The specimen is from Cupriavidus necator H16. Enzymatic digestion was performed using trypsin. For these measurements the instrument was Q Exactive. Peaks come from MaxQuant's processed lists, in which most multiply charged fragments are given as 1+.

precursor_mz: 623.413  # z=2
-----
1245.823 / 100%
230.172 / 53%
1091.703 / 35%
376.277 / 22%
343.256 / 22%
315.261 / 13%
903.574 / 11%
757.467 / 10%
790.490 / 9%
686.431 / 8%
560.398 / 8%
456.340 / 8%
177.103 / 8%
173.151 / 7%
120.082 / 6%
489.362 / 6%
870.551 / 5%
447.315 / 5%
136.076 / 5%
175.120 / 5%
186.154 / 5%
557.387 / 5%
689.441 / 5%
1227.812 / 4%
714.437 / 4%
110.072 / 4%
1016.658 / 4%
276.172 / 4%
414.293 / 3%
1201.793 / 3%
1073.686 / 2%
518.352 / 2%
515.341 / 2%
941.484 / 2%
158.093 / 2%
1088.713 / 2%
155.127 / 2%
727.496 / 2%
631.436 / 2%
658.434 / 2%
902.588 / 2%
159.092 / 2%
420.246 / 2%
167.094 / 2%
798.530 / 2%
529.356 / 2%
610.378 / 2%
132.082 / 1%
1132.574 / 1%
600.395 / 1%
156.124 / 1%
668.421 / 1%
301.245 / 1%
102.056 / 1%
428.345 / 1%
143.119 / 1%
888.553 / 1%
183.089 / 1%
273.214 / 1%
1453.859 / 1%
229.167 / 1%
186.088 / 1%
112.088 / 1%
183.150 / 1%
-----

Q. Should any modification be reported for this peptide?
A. Yes, this peptide has a TMT 6/10/11-plex tag on the N-terminus and a TMT 6/10/11-plex tag on K7.

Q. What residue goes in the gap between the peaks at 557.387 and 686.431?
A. The residue matching the gap of 129.044 is glutamate (E), residue mass 129.043.

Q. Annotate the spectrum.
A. [(1245.823, "prec"), (230.172, "intact tag"), (376.277, "y1"), (343.256, "b1"), (315.261, "a1"), (903.574, "y6"), (757.467, "b5"), (790.490, "y5"), (686.431, "b4"), (560.398, "y3"), (456.340, "b2"), (489.362, "y2"), (870.551, "b6"), (557.387, "b3"), (689.441, "y4"), (658.434, "a4"), (668.421, "b4-H2O"), (102.056, "imm. E"), (428.345, "a2")]

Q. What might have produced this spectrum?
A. [TMT6plex]-LLTEAIK[TMT6plex] (almost certain)